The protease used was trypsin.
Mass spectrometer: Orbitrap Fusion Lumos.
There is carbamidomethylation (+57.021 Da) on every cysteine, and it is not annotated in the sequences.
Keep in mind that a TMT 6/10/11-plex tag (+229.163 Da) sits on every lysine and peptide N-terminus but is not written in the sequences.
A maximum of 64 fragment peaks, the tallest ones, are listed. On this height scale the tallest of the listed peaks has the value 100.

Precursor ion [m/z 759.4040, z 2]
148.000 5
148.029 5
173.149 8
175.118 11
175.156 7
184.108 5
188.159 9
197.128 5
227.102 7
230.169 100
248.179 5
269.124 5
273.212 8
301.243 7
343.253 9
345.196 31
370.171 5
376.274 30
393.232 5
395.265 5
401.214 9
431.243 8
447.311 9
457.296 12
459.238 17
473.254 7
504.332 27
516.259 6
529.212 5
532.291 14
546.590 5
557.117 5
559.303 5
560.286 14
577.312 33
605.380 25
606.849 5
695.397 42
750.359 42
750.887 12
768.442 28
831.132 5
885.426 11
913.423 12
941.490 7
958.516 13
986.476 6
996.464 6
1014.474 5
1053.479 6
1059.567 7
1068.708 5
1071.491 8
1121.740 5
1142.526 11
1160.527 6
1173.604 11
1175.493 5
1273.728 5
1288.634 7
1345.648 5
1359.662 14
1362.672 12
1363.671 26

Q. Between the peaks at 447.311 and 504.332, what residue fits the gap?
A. The two peaks differ by 57.021; this matches glycine (G), residue mass 57.021.

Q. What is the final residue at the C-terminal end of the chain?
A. K (lysine).

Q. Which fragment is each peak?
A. 376.274 -> y1 +K, 447.311 -> y2 +A, 504.332 -> y3 +G, 605.380 -> y4 +T, 768.442 -> y5 +Y, 958.516 -> y6 +W[+3.9949], 1059.567 -> y7 +T, 1173.604 -> y8 +N, 345.196 -> b1 +D, 459.238 -> b2 +N, 560.286 -> b3 +T, 750.359 -> b4 +W[+3.9949], 913.423 -> b5 +Y, 1014.474 -> b6 +T, 1071.491 -> b7 +G, 1142.526 -> b8 +A, 941.490 -> y6-17, 996.464 -> b6-18, 1053.479 -> b7-18, 431.243 -> a2, 532.291 -> a3, 885.426 -> a5, 986.476 -> a6, 750.887 -> prec-17^2, 230.169 -> intact tag

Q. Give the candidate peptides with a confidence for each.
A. DNTW[+3.9949]YTGAK, fairly confident